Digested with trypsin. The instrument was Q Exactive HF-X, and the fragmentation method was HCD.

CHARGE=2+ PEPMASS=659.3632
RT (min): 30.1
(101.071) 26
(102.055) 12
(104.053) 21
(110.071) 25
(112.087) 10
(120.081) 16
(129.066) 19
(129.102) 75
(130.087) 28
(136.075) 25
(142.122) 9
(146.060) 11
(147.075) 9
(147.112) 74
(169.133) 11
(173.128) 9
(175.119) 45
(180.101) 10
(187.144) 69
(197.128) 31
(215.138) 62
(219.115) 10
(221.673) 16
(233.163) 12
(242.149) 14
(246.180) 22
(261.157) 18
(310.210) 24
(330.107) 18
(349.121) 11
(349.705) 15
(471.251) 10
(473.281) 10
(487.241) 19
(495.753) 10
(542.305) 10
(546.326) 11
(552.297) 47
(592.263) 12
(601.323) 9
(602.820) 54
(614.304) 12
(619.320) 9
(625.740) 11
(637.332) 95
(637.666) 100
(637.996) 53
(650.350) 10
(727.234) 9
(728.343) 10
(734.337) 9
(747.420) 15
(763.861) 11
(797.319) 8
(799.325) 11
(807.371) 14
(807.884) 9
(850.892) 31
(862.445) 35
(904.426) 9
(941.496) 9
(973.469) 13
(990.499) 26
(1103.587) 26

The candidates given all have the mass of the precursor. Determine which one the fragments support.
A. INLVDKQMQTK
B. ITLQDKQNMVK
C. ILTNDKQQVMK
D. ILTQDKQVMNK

Candidate B: ITLQDKQNMVK.

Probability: 0.99
Peak assignments: 101.071 is immonium Q; 104.053 is immonium M; 129.102 is y1-H2O; 130.087 is y1-NH3; 147.112 is y1; 187.144 is a2; 197.128 is b2-H2O; 215.138 is b2; 242.149 is internal-LQ; 246.180 is y2; 310.210 is b3-H2O; 471.251 is b8^2+; 487.241 is y8-NH3^2+; 495.753 is y8^2+; 552.297 is y9^2+; 602.820 is y10^2+; 619.320 is y5; 650.350 is p-H2O^2+; 747.420 is y6; 862.445 is y7; 941.496 is b8; 973.469 is y8-NH3; 990.499 is y8; 1103.587 is y9